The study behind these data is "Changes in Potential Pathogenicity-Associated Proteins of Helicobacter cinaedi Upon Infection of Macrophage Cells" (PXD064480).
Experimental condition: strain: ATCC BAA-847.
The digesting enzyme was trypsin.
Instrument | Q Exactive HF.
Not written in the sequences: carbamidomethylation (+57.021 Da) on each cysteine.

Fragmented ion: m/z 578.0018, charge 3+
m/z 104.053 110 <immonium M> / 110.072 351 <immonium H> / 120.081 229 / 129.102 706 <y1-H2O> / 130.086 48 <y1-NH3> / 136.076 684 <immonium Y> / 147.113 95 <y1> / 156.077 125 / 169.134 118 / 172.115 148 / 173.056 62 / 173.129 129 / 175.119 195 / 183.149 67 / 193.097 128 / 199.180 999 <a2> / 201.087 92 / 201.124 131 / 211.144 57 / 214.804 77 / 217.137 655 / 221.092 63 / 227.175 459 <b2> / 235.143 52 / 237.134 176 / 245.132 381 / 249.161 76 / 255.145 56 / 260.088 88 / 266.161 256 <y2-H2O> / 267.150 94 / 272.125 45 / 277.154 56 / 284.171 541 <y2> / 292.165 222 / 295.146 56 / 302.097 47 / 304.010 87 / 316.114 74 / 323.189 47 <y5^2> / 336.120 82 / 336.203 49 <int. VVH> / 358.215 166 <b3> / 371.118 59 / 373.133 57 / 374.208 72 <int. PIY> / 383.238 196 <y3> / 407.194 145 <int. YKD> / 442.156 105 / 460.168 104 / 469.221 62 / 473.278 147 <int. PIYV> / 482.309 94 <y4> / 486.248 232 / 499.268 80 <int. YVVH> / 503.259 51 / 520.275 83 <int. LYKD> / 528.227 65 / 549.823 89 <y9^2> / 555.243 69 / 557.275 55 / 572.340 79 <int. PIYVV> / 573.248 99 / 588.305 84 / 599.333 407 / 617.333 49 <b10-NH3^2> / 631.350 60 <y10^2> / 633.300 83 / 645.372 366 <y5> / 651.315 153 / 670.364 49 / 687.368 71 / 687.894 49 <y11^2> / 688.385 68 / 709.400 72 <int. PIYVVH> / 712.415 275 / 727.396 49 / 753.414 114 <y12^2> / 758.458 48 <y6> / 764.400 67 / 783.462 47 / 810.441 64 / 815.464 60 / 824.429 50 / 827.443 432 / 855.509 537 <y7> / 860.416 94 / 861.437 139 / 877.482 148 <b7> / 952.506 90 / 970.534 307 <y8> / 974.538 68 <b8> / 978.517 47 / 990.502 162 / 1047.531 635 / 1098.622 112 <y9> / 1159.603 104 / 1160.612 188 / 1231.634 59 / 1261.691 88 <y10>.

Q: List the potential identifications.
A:
- ILMLYKDPIYVVHK [very high, 99%]

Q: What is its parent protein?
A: DUF6815 domain-containing protein (HCBAA847_0066, A0AAI8MKN8), residues 250 to 263; the same sequence is also encoded elsewhere (other genes: 1).

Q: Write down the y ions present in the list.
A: y1, y2, y3, y4, y5, y6, y7, y8, y9, y10, y11 and y12.

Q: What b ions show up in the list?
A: b2, b3, b7 and b8.

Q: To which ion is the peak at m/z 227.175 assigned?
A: The peak at m/z 227.175 is b2: the first 2 residues (IL), charge 1+.